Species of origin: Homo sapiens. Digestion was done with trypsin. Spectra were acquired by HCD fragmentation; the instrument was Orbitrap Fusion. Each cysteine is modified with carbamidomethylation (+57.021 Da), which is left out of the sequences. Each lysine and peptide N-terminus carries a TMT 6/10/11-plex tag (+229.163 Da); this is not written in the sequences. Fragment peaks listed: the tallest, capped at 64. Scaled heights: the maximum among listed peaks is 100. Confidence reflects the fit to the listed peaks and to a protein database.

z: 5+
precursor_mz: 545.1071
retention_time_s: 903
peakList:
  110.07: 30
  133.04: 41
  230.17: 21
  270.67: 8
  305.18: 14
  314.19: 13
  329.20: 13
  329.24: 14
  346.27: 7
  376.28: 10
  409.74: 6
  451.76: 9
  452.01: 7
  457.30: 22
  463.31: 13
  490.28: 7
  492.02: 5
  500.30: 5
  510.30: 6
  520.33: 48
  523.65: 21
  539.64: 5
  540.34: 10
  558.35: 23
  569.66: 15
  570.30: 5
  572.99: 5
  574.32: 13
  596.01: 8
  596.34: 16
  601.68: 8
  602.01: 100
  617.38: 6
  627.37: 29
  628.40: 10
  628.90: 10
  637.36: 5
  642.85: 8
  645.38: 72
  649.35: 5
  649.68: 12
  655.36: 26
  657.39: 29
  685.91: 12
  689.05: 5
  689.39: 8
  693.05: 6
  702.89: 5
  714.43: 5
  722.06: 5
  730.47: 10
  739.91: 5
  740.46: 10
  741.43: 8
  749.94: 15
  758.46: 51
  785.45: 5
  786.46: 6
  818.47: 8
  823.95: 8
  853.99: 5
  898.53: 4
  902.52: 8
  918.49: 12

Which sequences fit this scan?
VQTSLCPAHQDKLQHGSK
Posterior probability: 99%

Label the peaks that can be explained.
602.01 is y12^3, 645.38 is b4, 758.46 is b5, 520.33 is y3, 133.04 is immonium C(cam), 110.07 is immonium H, 627.37 is b4-H2O, 657.39 is y4, 655.36 is y13^3, 558.35 is b3, 457.30 is b2, 230.17 is whole tag, 749.94 is y9^2, 569.66 is y11^3, 329.24 is b1, 329.20 is y4^2, 463.31 is y2, 918.49 is b6, 685.91 is y8^2, 376.28 is y1, 730.47 is a5, 628.90 is y7^2 13C, 628.40 is y7^2, 689.39 is b14^3 13C, 741.43 is b5-NH3, 818.47 is y10^2, 902.52 is y12^2, 617.38 is a4, 693.05 is y14^3, 785.45 is y5, 689.05 is b14^3, 500.30 is y9^3, 722.06 is y15^3, 714.43 is QDKL internal, 853.99 is y11^2, 898.53 is y6

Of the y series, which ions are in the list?
y1, y2, y3, y4, y5, y6, y7, y8, y9, y10, y11, y12, y13, y14 and y15.